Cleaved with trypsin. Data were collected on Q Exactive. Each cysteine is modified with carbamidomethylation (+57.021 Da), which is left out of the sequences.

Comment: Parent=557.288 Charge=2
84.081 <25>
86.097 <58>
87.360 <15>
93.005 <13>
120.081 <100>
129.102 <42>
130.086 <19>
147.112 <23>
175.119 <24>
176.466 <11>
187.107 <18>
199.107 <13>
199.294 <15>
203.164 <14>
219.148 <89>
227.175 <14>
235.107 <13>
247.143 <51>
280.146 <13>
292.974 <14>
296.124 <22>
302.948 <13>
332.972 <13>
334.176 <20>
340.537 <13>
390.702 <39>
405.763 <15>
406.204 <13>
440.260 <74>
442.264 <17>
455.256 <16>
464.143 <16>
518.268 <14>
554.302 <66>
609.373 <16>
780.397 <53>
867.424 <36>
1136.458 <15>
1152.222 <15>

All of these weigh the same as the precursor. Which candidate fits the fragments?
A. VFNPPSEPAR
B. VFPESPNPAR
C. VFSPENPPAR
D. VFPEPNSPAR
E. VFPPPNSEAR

C (VFSPENPPAR). Matched b and y ions stand at 4 for A, 4 for B, 8 for C, 3 for D and 3 for E.

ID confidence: very strong
Fragment matches:
120.081 → immonium F
175.119 → y1
219.148 → a2
235.107 → int FS
247.143 → b2
334.176 → b3
390.702 → y7^2
440.260 → y4
554.302 → y5
780.397 → y7
867.424 → y8